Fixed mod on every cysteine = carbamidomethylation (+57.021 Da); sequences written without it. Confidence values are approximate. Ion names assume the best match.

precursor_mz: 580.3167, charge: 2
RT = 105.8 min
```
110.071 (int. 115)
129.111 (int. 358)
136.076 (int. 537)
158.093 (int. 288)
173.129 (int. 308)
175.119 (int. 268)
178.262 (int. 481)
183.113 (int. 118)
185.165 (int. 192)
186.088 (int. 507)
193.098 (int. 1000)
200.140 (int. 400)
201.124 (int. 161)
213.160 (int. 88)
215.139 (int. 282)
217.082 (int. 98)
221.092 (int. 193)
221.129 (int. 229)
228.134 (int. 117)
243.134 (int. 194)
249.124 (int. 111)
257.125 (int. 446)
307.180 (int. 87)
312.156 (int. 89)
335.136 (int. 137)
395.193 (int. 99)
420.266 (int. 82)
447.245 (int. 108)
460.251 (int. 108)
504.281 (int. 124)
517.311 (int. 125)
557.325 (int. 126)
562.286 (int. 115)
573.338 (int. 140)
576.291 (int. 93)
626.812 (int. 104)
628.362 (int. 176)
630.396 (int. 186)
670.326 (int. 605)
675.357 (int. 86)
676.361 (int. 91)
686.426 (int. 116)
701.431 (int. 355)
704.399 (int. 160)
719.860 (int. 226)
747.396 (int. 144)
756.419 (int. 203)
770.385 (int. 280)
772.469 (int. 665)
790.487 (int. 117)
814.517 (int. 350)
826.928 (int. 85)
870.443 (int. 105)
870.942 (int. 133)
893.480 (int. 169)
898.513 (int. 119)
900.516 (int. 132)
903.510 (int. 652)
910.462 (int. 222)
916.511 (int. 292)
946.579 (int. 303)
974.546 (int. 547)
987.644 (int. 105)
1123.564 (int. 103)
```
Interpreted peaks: 175.119 -> y1 +R | 517.311 -> y4 +QTL | 630.396 -> y5 +L | 701.431 -> y6 +A | 772.469 -> y7 +A | 903.510 -> y8 +M | 974.546 -> y9 +A | 186.088 -> b2 +NA | 257.125 -> b3 +A | 158.093 -> a2
Matches:
1. NAAMAALQTLR - high, 99%
Molecular formula: C48H86N16O15S
Theoretical neutral mass: 1158.6179 Da
Mass error: +0.8 ppm
Intensity explained: 27%
Source protein: Flagellin (flaCch2, Q2KCF0)
Location: 8-18
Peptide ends: one end was not made by the enzyme
Residues whose order the peaks leave open: N1-A2, Q8-L10

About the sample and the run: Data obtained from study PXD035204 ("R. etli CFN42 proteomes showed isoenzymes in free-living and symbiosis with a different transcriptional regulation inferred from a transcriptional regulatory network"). The sample originates from Rhizobium etli CFN 42. Sample details: strain: CFN42; material: free-living cells; setting: free-living culture; time: 6 h growth; medium: minimal medium with ammonium chloride and succinate. The digest was prepared with trypsin. The fragmentation method was HCD, and the measurements were made on LTQ.